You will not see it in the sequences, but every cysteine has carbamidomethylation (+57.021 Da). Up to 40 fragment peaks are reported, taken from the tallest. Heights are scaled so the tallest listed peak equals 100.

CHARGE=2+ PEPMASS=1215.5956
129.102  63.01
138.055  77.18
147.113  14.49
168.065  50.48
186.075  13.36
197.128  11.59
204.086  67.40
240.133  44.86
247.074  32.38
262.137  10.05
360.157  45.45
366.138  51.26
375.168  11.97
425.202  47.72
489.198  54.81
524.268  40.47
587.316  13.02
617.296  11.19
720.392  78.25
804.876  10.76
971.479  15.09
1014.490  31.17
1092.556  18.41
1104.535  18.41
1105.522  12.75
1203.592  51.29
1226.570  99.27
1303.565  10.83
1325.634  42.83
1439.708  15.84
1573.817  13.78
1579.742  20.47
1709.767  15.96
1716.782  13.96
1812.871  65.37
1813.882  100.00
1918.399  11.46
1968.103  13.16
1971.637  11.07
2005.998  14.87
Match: MDLEKPNYIVPDYMPVVYDK at M+1 [fairly high]
Matched intensity: 63% | Bond coverage: 12 of 19 | Taxon: Homo sapiens
Assigned peaks:
1813.882 y15 M+1
1226.570 y10
720.392 y6
1812.871 y15
129.102 y1-H2O
489.198 b4
1203.592 b10
425.202 y3
360.157 b3
1325.634 y11
524.268 y4
247.074 b2
1014.490 y8
1104.535 b9
1709.767 b14
147.113 y1
587.316 int. PNYIV
197.128 int. VP
617.296 b5
262.137 y2

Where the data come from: Source organism: Homo sapiens. Recorded for this sample: fraction: 08. Digestion: trypsin. Ions fragmented via HCD.